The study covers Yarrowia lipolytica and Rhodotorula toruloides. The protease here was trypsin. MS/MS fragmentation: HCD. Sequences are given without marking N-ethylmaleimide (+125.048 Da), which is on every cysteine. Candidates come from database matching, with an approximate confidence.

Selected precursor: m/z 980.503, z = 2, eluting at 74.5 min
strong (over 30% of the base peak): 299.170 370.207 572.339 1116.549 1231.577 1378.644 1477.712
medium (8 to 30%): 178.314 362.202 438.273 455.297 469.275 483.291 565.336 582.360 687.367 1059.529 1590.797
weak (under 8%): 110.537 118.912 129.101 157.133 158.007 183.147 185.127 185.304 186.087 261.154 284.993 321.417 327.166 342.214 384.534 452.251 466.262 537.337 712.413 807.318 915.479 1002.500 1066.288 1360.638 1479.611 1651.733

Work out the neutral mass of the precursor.
The expression (m/z − 1.00728) × 2 evaluates to 1958.991 Da.

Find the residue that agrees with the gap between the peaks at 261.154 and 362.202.
The interval measures 101.048 and matches threonine (T), residue mass 101.048.

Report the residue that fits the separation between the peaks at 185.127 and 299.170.
A residue mass of 114.043, that of asparagine (N), matches the observed gap of 114.043.

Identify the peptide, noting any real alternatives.
ALNALVFDGGSEVDPITNK 0.99

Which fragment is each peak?
* 129.101 = y1-H2O
* 157.133 = a2
* 185.127 = b2
* 186.087 = internal-NA
* 261.154 = y2
* 299.170 = b3
* 342.214 = a4
* 362.202 = y3
* 370.207 = b4
* 455.297 = a5
* 466.262 = b5-NH3
* 483.291 = b5
* 565.336 = b6-NH3
* 572.339 = y5
* 582.360 = b6
* 687.367 = y6
* 915.479 = y8
* 1002.500 = y9
* 1059.529 = y10
* 1116.549 = y11
* 1231.577 = y12
* 1360.638 = y13-H2O
* 1378.644 = y13
* 1477.712 = y14
* 1590.797 = y15

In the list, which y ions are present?
y2, y3, y5, y6, y8, y9, y10, y11, y12, y13, y14 and y15.

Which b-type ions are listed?
b2, b3, b4, b5 and b6.

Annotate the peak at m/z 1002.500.
The ion y9 accounts for m/z 1002.500: the last 9 residues (SEVDPITNK), charge 1+.

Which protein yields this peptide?
RNase III domain-containing protein (AAT19DRAFT_12885, A0A2T0ACZ2, Rhodotorula toruloides), residues 217 to 235.